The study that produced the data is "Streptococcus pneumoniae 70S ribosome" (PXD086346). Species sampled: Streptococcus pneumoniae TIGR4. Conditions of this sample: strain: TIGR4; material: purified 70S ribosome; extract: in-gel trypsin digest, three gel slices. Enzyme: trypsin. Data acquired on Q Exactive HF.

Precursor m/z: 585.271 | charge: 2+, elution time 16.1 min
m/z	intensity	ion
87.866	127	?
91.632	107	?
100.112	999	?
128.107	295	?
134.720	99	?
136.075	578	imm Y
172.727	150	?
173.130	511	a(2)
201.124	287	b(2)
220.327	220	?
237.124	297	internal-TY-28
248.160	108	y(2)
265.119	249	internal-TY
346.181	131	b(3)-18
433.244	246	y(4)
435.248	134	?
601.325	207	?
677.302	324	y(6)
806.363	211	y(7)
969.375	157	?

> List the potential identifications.
VTYEEDGQTK - secure, 99%

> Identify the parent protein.
endopeptidase La (SP_1967, A0A0H2URQ4), residues 181 to 190.